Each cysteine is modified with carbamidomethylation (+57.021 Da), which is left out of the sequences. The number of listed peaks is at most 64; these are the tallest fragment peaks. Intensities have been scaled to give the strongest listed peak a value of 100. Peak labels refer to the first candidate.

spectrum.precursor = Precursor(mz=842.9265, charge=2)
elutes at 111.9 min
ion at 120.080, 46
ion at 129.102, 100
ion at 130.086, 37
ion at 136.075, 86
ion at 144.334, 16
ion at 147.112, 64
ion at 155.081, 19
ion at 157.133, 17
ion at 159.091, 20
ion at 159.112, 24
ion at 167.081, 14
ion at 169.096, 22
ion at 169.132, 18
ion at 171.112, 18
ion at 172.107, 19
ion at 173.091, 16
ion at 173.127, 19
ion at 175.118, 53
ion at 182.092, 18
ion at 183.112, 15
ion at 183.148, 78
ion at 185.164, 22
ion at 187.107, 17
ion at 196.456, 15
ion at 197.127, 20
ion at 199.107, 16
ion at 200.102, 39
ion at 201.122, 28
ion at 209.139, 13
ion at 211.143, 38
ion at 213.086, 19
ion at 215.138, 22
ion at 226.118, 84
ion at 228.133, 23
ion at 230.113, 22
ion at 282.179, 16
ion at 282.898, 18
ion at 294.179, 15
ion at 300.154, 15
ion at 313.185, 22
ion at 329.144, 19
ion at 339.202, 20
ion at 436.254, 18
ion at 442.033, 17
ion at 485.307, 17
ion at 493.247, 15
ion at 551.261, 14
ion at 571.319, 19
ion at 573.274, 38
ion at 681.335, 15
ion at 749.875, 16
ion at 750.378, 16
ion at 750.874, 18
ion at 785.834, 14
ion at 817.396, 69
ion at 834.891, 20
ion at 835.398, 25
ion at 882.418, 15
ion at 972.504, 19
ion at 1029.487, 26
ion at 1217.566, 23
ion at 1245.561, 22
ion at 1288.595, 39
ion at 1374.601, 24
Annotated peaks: 120.08 -> imm F, 159.09 -> imm W, 159.11 -> a2, 169.10 -> b2-H2O, 175.12 -> y1, 187.11 -> b2, 282.18 -> int(PIA), 573.27 -> y4, 749.88 -> y13^2, 750.38 -> y13^2 M+1, 750.87 -> y13^2 M+2, 817.40 -> y6, 1217.57 -> y10, 1288.60 -> y11
Hits: {"SVPIATNGQPFPWDR": 0.90}
Cleavages seen: 6 of 14
Protein's organism: Sparus aurata
Precursor neutral mass: 1683.838 Da
Order taken from the database: S1-V2, P3-I4, T6-Q9, P10-F11, P12-D14

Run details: Material from Sparus aurata was analysed. Experimental condition: material: skin mucus; treatment: hypoxia. The digesting enzyme was trypsin. Data acquired on Q Exactive.